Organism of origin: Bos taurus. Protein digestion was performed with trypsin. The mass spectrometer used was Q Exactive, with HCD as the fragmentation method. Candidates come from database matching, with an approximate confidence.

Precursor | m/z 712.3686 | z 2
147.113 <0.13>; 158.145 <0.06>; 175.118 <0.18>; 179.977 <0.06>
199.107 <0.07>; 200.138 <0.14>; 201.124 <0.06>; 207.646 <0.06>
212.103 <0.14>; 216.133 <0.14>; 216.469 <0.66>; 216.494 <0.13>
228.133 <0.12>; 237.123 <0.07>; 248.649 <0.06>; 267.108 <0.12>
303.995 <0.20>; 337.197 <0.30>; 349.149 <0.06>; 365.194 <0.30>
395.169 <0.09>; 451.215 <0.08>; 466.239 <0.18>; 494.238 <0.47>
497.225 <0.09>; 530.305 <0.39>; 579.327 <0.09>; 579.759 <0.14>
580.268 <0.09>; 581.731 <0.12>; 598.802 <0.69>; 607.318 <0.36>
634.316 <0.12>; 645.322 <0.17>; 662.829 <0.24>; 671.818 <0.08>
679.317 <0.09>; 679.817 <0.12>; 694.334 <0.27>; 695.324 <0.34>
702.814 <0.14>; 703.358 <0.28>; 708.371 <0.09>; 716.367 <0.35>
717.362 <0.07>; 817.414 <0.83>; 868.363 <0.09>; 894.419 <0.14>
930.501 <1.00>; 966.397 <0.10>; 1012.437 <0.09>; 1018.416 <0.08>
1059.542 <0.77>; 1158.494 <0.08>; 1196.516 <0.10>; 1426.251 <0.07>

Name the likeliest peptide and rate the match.
VGAHELTADQNLR
ID confidence: confident, 99%

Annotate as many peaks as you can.
175.118 y1; 530.305 y4; 645.322 y5; 716.367 y6; 817.414 y7; 930.501 y8; 1059.542 y9; 598.802 y10(2+); 634.316 y11(2+); 662.829 y12(2+); 228.133 b3; 365.194 b4; 494.238 b5; 607.318 b6; 708.371 b7; 894.419 b9; 200.138 a3; 337.197 a4; 466.239 a5; 579.327 a6; 703.358 prec-18(2+); 267.108 internal HE; 395.169 internal GAHE

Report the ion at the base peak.
mz=930.501; ion=y8; description=the last 8 residues (LTADQNLR), charge 1+